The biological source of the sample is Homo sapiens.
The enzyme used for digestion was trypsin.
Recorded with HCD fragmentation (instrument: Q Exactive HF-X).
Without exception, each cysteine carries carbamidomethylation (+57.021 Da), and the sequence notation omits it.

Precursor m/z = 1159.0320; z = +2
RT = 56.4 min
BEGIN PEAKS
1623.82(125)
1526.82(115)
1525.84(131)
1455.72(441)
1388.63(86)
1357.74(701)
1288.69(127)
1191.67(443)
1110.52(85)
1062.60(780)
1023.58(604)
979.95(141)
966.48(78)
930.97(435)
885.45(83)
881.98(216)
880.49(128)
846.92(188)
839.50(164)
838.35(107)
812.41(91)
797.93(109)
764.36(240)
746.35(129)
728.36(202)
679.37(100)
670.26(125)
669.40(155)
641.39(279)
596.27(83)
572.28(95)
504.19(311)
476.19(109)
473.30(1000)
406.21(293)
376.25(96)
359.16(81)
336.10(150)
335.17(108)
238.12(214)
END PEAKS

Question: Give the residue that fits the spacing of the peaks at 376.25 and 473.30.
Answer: The difference is 97.05, which corresponds to proline (P), residue mass 97.05.

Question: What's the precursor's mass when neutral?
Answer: Take the m/z, subtract 1.00728, multiply what remains by 2, and you get 2316.049 Da.

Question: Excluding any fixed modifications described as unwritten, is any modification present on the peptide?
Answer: Yes, specifically phosphorylation on S7, phosphorylation on S11 and a SILAC label on K23.

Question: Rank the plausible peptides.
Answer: ESAAPAS[+79.9663]PAPS[+79.9663]PAPSPTPAPPQK[+4.0251]
Conf.: secure

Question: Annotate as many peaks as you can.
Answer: int. PAS[+79.9663] at 336.10 | b4+ at 359.16 | y3+ at 376.25 | y4+ at 473.30 | int. PAS[+79.9663]PA at 504.19 | b7-H3PO4+ at 596.27 | y6+ at 641.39 | y14-H3PO4++ at 679.37 | y14++ at 728.36 | b9-H3PO4+ at 764.36 | y16++ at 812.41 | y8+ at 839.50 | y17-H3PO4++ at 846.92 | y19-H3PO4++ at 930.97 | y20-H3PO4++ at 966.48 | y19++ at 979.95 | y10+ at 1023.58 | y12+ at 1191.67 | y14-H3PO4+ at 1357.74 | y14+ at 1455.72 | y16-H3PO4+ at 1525.84 | y16+ at 1623.82

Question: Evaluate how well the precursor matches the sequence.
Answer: The computed m/z is 1159.0262; the error is therefore +5.0 ppm.